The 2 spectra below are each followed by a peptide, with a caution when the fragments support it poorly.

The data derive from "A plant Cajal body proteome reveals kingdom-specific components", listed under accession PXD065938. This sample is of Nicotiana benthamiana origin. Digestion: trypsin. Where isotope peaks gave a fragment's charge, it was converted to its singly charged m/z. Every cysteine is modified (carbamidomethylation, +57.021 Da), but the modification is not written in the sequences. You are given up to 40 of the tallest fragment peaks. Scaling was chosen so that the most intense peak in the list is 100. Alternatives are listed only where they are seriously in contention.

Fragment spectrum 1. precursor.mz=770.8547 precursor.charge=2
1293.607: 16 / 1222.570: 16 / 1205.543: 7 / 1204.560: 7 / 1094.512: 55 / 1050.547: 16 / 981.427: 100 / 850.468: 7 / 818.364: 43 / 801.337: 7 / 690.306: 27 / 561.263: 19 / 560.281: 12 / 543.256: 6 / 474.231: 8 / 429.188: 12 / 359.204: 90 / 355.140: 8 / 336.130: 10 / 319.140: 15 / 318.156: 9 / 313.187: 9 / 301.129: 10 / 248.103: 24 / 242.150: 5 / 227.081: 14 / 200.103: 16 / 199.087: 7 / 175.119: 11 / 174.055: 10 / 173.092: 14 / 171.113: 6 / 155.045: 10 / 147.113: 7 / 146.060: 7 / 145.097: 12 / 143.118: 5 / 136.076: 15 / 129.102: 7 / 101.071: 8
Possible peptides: none found

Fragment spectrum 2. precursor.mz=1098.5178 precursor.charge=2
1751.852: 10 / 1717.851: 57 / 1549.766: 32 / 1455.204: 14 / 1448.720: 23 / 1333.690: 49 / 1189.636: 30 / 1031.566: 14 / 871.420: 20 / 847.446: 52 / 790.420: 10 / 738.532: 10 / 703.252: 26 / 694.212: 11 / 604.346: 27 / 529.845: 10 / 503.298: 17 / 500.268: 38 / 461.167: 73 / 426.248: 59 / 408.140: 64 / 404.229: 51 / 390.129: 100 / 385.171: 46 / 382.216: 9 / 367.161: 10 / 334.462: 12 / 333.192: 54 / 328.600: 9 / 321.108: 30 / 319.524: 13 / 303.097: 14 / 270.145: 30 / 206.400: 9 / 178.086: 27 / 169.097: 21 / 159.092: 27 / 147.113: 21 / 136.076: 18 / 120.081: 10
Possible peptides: no reliable match